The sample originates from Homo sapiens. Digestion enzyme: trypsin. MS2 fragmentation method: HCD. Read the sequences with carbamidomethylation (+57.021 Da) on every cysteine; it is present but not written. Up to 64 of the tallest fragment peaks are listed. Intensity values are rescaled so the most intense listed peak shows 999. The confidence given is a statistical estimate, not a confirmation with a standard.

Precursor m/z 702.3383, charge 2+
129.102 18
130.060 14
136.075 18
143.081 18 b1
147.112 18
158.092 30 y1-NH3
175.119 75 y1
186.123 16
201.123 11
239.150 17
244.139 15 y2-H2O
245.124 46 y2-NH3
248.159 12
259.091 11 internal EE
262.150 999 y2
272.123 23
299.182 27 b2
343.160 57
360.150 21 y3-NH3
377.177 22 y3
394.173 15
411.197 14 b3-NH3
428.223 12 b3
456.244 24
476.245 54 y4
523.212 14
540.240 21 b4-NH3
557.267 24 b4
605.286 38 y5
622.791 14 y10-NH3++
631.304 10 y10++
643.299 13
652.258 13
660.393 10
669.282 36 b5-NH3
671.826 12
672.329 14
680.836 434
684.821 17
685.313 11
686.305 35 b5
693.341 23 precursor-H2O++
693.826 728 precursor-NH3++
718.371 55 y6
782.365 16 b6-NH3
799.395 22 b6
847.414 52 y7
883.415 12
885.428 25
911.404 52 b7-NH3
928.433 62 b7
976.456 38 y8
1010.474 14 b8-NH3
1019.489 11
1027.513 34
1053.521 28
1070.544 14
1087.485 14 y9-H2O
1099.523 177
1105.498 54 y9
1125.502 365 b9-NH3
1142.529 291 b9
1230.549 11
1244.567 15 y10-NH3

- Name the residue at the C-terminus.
  Arginine, written R.

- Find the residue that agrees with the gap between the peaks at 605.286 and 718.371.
  The match is leucine or isoleucine (L/I): gap 113.085, residue mass 113.084.

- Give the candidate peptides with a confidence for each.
  (carb)-VREEEIEVDSR (prob. 0.99)

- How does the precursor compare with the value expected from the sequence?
  From the calculated m/z, 702.3417, an error of -4.8 ppm follows.

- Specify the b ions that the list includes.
  b1, b2, b3, b4, b5, b6, b7 and b9.

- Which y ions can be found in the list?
  y1, y2, y3, y4, y5, y6, y7, y8, y9 and y10.